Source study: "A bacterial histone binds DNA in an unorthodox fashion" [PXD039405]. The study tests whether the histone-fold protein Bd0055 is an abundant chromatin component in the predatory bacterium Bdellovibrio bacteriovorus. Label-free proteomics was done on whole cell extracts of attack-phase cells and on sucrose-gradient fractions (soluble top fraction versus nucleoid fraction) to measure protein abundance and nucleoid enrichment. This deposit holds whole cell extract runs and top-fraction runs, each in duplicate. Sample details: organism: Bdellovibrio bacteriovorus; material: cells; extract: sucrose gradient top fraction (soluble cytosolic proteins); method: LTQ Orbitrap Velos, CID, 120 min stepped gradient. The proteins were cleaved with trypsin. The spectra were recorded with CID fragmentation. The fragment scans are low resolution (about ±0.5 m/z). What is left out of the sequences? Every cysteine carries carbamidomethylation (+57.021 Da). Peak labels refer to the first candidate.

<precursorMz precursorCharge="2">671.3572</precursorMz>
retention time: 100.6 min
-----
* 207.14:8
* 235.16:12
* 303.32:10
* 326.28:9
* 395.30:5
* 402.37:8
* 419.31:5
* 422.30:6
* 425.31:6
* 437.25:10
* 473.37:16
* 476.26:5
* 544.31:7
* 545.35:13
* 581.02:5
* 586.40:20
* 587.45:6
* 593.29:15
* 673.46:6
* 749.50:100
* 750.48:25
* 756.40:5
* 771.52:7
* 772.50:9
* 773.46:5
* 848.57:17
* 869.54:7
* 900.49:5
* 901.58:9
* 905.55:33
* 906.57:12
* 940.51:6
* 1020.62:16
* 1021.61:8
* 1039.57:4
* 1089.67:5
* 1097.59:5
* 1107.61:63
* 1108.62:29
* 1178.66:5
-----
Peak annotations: 303.32 y(3) +GVK, 402.37 y(4) +V, 473.37 y(5) +A, 586.40 y(6) +L, 749.50 y(7) +Y, 848.57 y(8) +V, 905.55 y(9) +G, 1020.62 y(10) +D, 1107.61 y(11) +S, 1178.66 y(12) +A, 235.16 b(2) +YA, 437.25 b(4) +SD, 593.29 b(6) +GV, 756.40 b(7) +Y, 869.54 b(8) +L, 940.51 b(9) +A, 1039.57 b(10) +V, 1089.67 y(11)-H2O, 545.35 y(11)-H2O²⁺, 581.02 y(12)-H2O²⁺, 419.31 b(4)-H2O, 476.26 b(5)-H2O, 207.14 a(2), 587.45 y(6) isotope, 750.48 y(7) isotope, 906.57 y(9) isotope, 1108.62 y(11) isotope
Plausible peptides:
1) YASDGVYLAVGVK, firm, 99%
Modified residues: none
Monoisotopic mass: 1340.6976 Da
Precursor error: +1.7 ppm
Backbone bonds with an ion: 10 of 12
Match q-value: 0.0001
Order not fixed by the main ion series: G11-K13